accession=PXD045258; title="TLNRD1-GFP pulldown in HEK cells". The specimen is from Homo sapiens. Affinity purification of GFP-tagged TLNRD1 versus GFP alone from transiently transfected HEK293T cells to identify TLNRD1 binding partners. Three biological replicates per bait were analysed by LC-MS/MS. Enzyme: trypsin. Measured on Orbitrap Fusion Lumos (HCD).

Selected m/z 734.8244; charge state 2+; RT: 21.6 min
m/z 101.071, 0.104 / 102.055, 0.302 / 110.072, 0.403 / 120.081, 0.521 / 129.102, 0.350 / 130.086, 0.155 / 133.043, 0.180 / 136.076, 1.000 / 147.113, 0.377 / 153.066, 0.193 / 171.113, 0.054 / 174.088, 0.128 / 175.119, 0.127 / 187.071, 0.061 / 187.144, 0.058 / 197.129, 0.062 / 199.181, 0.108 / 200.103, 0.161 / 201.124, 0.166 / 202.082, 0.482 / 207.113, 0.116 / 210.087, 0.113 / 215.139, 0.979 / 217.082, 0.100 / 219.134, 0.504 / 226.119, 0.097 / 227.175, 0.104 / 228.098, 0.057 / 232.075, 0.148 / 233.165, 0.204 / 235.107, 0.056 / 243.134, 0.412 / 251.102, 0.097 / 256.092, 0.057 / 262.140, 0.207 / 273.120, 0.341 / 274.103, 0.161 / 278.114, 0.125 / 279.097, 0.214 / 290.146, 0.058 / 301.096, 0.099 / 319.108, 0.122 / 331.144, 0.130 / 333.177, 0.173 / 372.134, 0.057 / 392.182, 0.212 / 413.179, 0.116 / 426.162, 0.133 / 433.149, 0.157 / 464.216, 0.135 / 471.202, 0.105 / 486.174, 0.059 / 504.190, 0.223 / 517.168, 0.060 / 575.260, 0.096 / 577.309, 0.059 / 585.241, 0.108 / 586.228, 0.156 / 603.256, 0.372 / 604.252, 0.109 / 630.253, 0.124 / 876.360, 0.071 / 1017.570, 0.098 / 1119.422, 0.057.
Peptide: NSAC[Carbamidomethyl]AVSEGC[Carbamidomethyl]TLLS
Match probability: 99%
Molecular formula: C57H97N17O24S2
Theoretical neutral mass: 1467.6334 Da
Precursor mass error: +0.6 ppm
Bonds covered: 7 of 13
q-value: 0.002
Source protein: Talin rod domain-containing protein 1 (TLNRD1, Q9H1K6)
Observed mass: 1467.634 Da
Order not shown by the fragments: N1-S2, S7-G9, C10-L12, L13-S14
Fragment ions: y2 = 219.13 | b2 = 202.08 | b3 = 273.12 | b4 = 433.15 | b5 = 504.19 | b6 = 603.26 | b9 = 876.36 | y2-H2O = 201.12 | b3-NH3 = 256.09 | b5-H2O = 486.17 | b6-H2O = 585.24 | b6-NH3 = 586.23 | b11-H2O = 1119.42 | a2 = 174.09 | a6 = 575.26 | internal SEG = 274.10 | internal SAC[Carbamidomethyl]-H2O = 301.10 | internal SAC[Carbamidomethyl] = 319.11 | internal C[Carbamidomethyl]AV = 331.14 | imm(E) = 102.06 | imm(C(cam)) = 133.04